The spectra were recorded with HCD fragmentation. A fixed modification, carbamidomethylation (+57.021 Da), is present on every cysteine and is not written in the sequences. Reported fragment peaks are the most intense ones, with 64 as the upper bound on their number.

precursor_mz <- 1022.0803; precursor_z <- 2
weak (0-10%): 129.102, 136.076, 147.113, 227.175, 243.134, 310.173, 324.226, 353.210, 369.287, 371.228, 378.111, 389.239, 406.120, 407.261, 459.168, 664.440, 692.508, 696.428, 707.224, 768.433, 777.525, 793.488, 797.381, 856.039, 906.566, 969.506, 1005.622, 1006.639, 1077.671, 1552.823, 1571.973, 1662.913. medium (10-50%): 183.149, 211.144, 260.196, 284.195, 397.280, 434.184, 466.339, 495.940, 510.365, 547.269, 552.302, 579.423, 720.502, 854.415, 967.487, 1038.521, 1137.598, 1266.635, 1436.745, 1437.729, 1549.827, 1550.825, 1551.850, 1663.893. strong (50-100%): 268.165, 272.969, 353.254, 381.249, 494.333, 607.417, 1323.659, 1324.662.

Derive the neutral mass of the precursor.
The m/z less the proton mass (1.00728), all multiplied by 2, is 2042.146 Da.

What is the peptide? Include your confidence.
#1 PIGLILLGEVALGNMYELK 0.99

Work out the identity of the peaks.
| m/z | ion |
|---|---|
| 129.102 | y1-H2O |
| 136.076 | Imm-Y |
| 147.113 | y1 |
| 183.149 | a2 |
| 211.144 | b2 |
| 227.175 | internal LI |
| 243.134 | internal EL |
| 260.196 | y2 |
| 268.165 | b3 |
| 284.195 | internal IGL |
| 353.254 | a4 |
| 371.228 | y3-H2O |
| 381.249 | b4 |
| 389.239 | y3 |
| 397.280 | internal IGLI |
| 466.339 | a5 |
| 494.333 | b5 |
| 552.302 | y4 |
| 579.423 | a6 |
| 607.417 | b6 |
| 692.508 | a7 |
| 720.502 | b7 |
| 777.525 | b8 |
| 797.381 | y6 |
| 854.415 | y7 |
| 906.566 | b9 |
| 967.487 | y8 |
| 1005.622 | b10 |
| 1038.521 | y9 |
| 1137.598 | y10 |
| 1266.635 | y11 |
| 1323.659 | y12 |
| 1324.662 | y12 iso1 |
| 1436.745 | y13 |
| 1549.827 | y14 |
| 1550.825 | y14 iso1 |
| 1662.913 | y15 |

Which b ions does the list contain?
b2, b3, b4, b5, b6, b7, b8, b9 and b10.

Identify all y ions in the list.
y1, y2, y3, y4, y6, y7, y8, y9, y10, y11, y12, y13, y14 and y15.

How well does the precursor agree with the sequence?
Calculated m/z: 1022.0816; error: -1.2 ppm.

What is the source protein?
Poly [ADP-ribose] polymerase 1 (PARP1, P09874), residues 915 to 933.